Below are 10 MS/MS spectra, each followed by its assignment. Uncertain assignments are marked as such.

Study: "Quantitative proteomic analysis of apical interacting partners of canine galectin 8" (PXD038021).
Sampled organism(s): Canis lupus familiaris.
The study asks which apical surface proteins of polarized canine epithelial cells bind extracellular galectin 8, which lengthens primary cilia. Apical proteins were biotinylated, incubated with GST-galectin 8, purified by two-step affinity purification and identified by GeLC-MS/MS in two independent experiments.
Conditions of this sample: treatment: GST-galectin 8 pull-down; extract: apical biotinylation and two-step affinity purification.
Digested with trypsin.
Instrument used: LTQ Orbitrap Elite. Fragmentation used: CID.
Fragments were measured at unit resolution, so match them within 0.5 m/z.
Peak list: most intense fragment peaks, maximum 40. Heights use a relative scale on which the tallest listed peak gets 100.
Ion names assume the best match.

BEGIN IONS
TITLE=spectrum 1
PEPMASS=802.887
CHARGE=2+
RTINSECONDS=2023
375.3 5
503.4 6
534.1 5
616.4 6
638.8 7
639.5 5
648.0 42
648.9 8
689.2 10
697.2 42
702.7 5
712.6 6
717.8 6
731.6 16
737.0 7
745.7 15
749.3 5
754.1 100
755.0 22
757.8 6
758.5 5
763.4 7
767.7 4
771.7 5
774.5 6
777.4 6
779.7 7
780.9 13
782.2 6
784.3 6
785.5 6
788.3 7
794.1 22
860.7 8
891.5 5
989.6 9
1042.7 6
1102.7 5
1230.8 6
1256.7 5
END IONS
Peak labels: 375.3 = y3 +VTR, 503.4 = y4 +Q, 731.6 = y6 +DL, 860.7 = y7 +E, 697.2 = y11^2, 745.7 = b6, 989.6 = b8 +ED, 1102.7 = b9 +L, 1230.8 = b10 +Q, 1042.7 = y9-98, 648.0 = y11-98^2, 891.5 = b8-98, 754.1 = precursor-98^2, 794.1 = precursor-18^2
Top candidate: LVHDS[Phospho]LEDLQVTR (confidence 95%)
Mods: phosphorylation on S5 | Formula: C65H110N19O26P | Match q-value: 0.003 | Organism: Canis lupus | Stretches of unproven order: L1-V2, H3-L6, V11-R13

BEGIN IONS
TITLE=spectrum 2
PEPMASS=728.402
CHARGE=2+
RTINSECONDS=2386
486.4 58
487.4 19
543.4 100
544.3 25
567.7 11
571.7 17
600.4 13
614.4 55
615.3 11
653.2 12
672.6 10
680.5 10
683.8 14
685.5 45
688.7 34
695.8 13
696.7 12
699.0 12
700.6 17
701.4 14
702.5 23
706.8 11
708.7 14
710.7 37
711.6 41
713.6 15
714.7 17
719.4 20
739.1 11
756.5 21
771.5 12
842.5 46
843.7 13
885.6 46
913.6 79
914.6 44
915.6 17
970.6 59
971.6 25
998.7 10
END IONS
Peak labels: 486.4 = y4, 543.4 = y5 +G, 614.4 = y6 +A, 685.5 = y7 +A, 756.5 = y8 +A, 885.6 = y9 +E, 998.7 = y10 +I, 700.6 = b6, 771.5 = b7 +A, 842.5 = b8 +A, 913.6 = b9 +A, 970.6 = b10 +G, 719.4 = precursor-18^2, 487.4 = y4 iso1, 544.3 = y5 iso1, 615.3 = y6 iso1, 843.7 = b8 iso1, 914.6 = b9 iso1, 971.6 = b10 iso1
Top candidate: IVC[Propionamide]AIEAAAGPITR (confidence 70%)

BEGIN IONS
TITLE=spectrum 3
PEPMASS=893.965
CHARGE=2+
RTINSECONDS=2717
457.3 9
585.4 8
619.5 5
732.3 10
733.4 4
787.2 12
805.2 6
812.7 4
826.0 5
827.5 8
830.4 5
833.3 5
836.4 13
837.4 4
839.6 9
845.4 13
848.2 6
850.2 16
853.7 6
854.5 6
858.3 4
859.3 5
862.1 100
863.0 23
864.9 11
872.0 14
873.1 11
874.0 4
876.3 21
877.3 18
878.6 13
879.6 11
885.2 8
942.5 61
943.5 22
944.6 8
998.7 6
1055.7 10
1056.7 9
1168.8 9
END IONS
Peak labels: -
Top candidate: no peptide assigned

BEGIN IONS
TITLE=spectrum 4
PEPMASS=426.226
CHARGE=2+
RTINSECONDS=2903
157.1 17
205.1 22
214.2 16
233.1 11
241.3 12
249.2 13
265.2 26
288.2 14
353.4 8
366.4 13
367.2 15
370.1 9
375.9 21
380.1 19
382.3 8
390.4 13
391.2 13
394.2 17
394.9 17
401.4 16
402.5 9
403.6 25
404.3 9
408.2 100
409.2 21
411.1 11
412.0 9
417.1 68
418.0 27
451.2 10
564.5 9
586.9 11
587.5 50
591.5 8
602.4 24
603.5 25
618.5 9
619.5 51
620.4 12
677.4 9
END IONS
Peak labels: 288.2 = y2 +LR, 619.5 = y5 +SPF, 375.9 = y6^2 +M, 233.1 = b2 +TM, 677.4 = b6, 157.1 = y1-18, 205.1 = a2, 620.4 = y5 iso1
Top candidate: TMSPFLR (confidence 55%)

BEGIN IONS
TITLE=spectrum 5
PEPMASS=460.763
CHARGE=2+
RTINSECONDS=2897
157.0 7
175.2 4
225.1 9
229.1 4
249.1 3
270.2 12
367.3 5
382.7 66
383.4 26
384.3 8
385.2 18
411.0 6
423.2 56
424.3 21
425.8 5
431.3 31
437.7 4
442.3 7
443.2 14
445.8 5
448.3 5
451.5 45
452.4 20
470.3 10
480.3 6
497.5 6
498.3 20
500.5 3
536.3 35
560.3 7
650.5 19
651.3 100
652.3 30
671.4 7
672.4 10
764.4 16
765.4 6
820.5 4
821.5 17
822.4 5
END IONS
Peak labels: 175.2 = y1 +R, 423.2 = y3 +FT, 536.3 = y4 +I, 651.3 = y5 +N[Deamidated], 764.4 = y6 +I, 382.7 = y6^2, 821.5 = y7 +G, 270.2 = b3 +VGI, 385.2 = b4 +N[Deamidated], 498.3 = b5 +I, 367.3 = b4-18, 480.3 = b5-18, 470.3 = a5, 451.5 = precursor-18^2, 424.3 = y3 iso1, 652.3 = y5 iso1, 765.4 = y6 iso1, 822.4 = y7 iso1
Top candidate: VGIN[Deamidated]IFTR (confidence 90%)
Mods: deamidation on N4 | Formula: C42H69N11O12 | Organism: Gallus gallus | Stretches of unproven order: F6-T7

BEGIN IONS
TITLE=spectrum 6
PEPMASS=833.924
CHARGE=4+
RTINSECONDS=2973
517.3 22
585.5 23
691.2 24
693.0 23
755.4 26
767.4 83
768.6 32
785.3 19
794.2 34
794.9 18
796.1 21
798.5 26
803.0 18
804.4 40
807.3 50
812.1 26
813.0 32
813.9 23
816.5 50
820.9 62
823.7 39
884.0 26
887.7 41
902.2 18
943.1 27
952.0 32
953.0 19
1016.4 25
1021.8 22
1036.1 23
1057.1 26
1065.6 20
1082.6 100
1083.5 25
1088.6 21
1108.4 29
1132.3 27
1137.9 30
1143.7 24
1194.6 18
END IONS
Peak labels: -
Top candidate: not identified

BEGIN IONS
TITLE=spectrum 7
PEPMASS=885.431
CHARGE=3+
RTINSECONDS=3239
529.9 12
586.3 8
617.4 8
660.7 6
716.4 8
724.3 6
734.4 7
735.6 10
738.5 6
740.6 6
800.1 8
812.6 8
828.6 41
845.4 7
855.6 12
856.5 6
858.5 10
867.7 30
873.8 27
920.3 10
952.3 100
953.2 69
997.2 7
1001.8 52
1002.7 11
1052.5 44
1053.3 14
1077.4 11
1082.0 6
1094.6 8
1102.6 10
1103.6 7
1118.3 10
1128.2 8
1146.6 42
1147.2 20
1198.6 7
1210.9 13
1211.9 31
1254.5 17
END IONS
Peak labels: 529.9 = y9^2, 952.3 = y16^2, 1001.8 = y17^2 +V, 1052.5 = y18^2 +T, 1102.6 = y19^2 +T, 1210.9 = y21^2 +ES, 734.4 = b7-18, 586.3 = y15^3 or y10^2, 735.6 = y12^2 or y19^3, 1254.5 = b22^2 or y22^2
Top candidate: FSESTTVFTGQC[Trioxidation]FIDRNGKEVLK (confidence 35%)

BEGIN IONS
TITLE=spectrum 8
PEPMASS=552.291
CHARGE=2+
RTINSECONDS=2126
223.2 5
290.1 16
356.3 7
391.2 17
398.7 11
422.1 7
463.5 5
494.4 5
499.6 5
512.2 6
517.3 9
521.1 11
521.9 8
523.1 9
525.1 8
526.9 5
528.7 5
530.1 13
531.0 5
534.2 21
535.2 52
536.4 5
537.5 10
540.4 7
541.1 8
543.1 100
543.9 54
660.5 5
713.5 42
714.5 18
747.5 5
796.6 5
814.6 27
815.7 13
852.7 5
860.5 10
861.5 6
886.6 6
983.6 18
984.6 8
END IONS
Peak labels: 713.5 = y7, 814.6 = y8 +T, 290.1 = b2 +C[Propionamide]D, 391.2 = b3 +T, 660.5 = b6 +PAT, 886.6 = b8 +LL, 796.6 = y8-18, 541.1 = b5-18, 543.1 = precursor-18^2, 714.5 = y7 iso1, 815.7 = y8 iso1
Top candidate: C[Propionamide]DTPATLLAK (confidence 40%)

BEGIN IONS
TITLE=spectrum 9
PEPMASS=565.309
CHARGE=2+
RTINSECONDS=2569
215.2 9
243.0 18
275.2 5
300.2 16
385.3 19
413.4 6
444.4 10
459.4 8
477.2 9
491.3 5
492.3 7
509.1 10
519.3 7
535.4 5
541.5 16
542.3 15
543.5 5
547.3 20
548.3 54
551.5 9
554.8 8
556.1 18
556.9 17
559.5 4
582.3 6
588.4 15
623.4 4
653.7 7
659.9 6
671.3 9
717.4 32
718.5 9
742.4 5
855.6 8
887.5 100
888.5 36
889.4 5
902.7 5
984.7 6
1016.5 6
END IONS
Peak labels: -
Top candidate: none found

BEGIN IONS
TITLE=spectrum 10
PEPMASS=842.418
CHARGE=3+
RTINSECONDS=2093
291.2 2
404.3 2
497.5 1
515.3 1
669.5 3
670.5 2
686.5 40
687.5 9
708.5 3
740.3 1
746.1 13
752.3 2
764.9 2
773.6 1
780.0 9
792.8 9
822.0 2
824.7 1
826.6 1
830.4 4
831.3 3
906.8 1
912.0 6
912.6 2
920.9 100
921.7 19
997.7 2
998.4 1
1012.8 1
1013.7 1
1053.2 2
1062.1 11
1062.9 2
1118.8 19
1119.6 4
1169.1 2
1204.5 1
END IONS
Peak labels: -
Top candidate: no reliable match